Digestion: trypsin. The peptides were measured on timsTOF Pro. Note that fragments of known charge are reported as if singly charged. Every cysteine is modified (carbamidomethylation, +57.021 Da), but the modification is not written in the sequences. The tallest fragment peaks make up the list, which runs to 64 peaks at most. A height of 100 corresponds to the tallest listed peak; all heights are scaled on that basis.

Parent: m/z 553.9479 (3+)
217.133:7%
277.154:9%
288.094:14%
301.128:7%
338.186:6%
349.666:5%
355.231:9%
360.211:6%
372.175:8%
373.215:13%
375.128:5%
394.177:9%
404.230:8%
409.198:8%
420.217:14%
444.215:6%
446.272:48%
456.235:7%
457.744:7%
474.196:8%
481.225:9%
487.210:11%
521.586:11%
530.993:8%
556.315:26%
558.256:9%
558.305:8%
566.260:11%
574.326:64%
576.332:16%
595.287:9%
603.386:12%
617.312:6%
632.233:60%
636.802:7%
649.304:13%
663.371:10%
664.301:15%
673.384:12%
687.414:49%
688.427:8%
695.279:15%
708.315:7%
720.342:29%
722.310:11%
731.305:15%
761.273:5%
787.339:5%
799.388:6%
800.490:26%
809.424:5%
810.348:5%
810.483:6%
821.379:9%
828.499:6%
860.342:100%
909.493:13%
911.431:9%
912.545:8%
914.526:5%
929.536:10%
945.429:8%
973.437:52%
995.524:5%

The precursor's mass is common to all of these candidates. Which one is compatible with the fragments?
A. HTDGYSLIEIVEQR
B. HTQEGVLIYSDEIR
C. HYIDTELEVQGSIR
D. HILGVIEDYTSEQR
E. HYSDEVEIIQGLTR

Option E: HYSDEVEIIQGLTR. In terms of matched b and y ions, the counts are 1 for A, 0 for B, 1 for C, 0 for D and 11 for E.

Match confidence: high, 99%
Fragment ions:
446.27	y4+
574.33	y5+
687.41	y6+
800.49	y7+
929.54	y8+
301.13	b2+
632.23	b5+
731.31	b6+
860.34	b7+
973.44	b8+
487.21	b8++
556.32	y5-H2O+
945.43	a8+
355.23	internal IIQ